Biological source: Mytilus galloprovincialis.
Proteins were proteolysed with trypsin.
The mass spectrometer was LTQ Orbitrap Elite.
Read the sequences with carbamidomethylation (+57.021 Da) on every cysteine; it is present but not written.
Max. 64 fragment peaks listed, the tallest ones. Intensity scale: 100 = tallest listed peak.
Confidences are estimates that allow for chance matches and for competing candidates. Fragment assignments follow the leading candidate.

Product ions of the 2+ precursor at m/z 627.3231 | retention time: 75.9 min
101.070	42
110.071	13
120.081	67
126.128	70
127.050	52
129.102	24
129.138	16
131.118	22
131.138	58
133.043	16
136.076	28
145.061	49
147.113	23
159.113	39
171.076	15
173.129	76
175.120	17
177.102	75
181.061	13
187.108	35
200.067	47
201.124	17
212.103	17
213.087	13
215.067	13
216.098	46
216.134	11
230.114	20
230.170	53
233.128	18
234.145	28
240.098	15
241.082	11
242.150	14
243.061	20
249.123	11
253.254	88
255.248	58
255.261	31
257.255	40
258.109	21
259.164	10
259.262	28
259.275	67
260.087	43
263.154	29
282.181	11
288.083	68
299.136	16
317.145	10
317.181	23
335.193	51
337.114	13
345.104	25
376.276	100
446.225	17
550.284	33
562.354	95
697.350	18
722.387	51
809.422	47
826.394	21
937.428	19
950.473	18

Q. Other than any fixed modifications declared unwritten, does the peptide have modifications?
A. Nope.

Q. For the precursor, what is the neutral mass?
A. Computed: 1252.632 Da. Method: (m/z − 1.00728) × 2.

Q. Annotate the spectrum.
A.
147.113,y1
234.145,y2
335.193,y3
550.284,y5
697.350,y6
826.394,y7
187.108,b2
129.102,y1-H2O
216.134,y2-H2O
317.181,y3-H2O
446.225,y4-NH3
937.428,y8-NH3
282.181,b3-H2O
159.113,a2
101.070,imm Q
120.081,imm F

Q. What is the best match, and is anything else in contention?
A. VSLQEFSQTSK (confidence 99%)

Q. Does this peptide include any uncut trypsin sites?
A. No missed cleavages.

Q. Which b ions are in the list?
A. b2.